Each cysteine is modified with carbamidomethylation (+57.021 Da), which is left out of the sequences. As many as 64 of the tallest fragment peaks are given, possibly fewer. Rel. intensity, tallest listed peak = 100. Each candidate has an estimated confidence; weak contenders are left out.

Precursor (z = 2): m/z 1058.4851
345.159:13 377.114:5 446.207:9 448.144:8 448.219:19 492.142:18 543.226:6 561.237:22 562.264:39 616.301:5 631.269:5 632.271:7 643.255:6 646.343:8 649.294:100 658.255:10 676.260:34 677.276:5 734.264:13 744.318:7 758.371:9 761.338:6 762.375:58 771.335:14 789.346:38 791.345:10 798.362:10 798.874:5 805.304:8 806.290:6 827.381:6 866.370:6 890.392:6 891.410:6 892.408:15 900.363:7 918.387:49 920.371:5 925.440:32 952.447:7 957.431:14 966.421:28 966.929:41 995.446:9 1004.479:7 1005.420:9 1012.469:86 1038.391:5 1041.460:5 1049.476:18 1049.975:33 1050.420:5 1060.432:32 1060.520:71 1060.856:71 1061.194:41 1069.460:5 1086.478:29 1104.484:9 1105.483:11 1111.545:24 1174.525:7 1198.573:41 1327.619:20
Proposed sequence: LACTDDLESVSYLSNWDK
Estimated confidence: 0.99
Mods: only the fixed ones
Chemical formula: C91H138N22O34S
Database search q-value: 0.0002
Protein: VWFA domain-containing protein (BJG266_LOCUS45188, A0A816EWW6)
Explained peaks:
* 345.159 = b3
* 377.114 = internal CTD
* 446.207 = b4
* 448.219 = y3
* 492.142 = internal CTDD
* 543.226 = b5-H2O
* 561.237 = b5
* 562.264 = y4
* 632.271 = y5-NH3
* 649.294 = y5
* 658.255 = b6-H2O
* 676.260 = b6
* 762.375 = y6
* 771.335 = b7-H2O
* 789.346 = b7
* 890.392 = a8
* 918.387 = b8
* 925.440 = y7
* 966.421 = y16++
* 966.929 = y16++ M+1
* 995.446 = y8-NH3
* 1005.420 = b9
* 1012.469 = y8
* 1049.476 = parent-H2O++
* 1049.975 = parent-NH3++
* 1086.478 = b10-H2O
* 1104.484 = b10
* 1105.483 = b10 M+1
* 1111.545 = y9
* 1198.573 = y10
* 1327.619 = y11

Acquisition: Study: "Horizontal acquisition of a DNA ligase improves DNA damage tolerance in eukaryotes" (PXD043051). The sample was prepared from Adineta vaga. The digesting enzyme was trypsin. Note that the instrument was timsTOF Pro.